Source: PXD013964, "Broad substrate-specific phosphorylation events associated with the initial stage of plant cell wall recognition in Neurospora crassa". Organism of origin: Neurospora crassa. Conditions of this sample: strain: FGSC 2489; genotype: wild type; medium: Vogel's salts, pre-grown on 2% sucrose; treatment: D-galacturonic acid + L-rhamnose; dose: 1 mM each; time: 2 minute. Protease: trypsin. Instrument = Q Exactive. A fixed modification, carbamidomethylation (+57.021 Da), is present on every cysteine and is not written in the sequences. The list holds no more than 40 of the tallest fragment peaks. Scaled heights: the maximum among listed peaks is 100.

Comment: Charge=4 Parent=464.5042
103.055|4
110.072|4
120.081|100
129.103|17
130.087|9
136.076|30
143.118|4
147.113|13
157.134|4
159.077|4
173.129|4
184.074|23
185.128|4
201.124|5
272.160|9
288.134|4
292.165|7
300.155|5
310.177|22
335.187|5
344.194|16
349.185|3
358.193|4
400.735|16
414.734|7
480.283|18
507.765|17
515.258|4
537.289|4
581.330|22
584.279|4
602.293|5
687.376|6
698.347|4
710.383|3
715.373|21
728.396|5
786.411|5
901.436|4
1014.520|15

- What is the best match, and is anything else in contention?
  KRDDSIIADLFTGLYK
Est. probability: 0.99
Also possible: n/a

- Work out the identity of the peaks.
  120.081 immonium F | 136.076 immonium Y | 310.177 y2 | 581.330 y5 | 715.373 b6 | 480.283 y4 | 129.103 y1-H2O | 507.765 b9^2 | 1014.520 b9 | 147.113 y1 | 130.087 y1-NH3 | 272.160 int(TGL) | 292.165 y2-H2O | 414.734 b7^2 | 687.376 a6 | 300.155 int(IAD) | 728.396 y6 | 201.124 int(SI) | 602.293 b5 | 358.193 b6^2 | 159.077 int(TG) | 185.128 int(IA) | 157.134 int(IA-CO) | 173.129 int(SI-CO) | 515.258 b4 | 584.279 b5-H2O | 698.347 b6-NH3 | 710.383 y6-H2O | 349.185 b6-H2O^2

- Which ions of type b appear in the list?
  b4, b5, b6, b7 and b9.